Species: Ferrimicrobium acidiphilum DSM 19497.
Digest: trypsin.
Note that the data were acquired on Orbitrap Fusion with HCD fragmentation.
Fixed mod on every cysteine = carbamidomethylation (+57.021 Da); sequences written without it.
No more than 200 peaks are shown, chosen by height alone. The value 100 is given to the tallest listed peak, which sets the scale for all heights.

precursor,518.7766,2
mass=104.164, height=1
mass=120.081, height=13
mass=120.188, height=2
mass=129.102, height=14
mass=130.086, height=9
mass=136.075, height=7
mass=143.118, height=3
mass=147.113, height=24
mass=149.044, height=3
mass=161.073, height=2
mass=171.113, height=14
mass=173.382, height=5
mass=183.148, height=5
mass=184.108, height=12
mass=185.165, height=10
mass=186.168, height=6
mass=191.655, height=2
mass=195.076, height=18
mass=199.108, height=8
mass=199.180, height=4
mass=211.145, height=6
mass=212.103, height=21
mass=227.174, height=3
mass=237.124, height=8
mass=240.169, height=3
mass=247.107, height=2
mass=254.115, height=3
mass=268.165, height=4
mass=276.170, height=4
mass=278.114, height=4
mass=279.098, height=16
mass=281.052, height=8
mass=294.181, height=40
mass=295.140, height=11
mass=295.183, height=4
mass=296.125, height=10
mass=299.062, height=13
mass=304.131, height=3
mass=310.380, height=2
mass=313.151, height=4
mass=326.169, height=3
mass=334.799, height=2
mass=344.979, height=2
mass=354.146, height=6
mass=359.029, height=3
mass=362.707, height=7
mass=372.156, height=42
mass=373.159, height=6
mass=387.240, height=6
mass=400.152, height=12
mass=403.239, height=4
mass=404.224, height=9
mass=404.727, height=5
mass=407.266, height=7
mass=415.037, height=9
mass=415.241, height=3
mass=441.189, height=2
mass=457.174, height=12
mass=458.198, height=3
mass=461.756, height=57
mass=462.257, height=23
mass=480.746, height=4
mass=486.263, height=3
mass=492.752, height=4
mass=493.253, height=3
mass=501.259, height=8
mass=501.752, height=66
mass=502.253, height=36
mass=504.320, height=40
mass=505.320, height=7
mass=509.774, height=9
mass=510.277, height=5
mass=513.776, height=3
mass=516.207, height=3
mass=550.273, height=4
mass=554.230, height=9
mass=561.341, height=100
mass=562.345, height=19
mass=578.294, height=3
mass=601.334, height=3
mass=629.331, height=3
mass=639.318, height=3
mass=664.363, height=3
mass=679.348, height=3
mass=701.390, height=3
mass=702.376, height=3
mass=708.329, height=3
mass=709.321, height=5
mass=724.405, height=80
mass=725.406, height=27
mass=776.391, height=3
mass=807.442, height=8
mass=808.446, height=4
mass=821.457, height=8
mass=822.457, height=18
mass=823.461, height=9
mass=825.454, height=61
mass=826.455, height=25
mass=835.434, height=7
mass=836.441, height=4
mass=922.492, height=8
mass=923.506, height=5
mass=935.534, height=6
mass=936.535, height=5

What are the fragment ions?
[(147.113, "y1 +K"), (294.181, "y2 +F"), (407.266, "y3 +L"), (504.320, "y4 +P"), (561.341, "y5 +G"), (724.405, "y6 +Y"), (362.707, "y6++"), (825.454, "y7 +T"), (461.756, "y8++ +P"), (212.103, "b2 +NP"), (313.151, "b3 +T"), (129.102, "y1-H2O"), (130.086, "y1-NH3"), (276.170, "y2-H2O"), (807.442, "y7-H2O"), (404.224, "y7-H2O++"), (195.076, "b2-NH3"), (295.140, "b3-H2O"), (296.125, "b3-NH3"), (516.207, "b5-NH3"), (184.108, "a2"), (509.774, "precursor-H2O++"), (171.113, "internal PT-CO"), (183.148, "internal PL-CO"), (199.108, "internal PT"), (211.145, "internal PL"), (268.165, "internal GPL"), (629.331, "internal PTYGPL"), (120.081, "imm. F"), (136.075, "imm. Y"), (295.183, "y2 isotope"), (404.727, "y7-H2O++ isotope"), (462.257, "y8++ isotope"), (505.320, "y4 isotope"), (510.277, "precursor-H2O++ isotope"), (562.345, "y5 isotope"), (725.406, "y6 isotope"), (808.446, "y7-H2O isotope"), (826.455, "y7 isotope")]

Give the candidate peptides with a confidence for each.
NPTYGPLFK
Chance of being right: 99%
Runners-up: none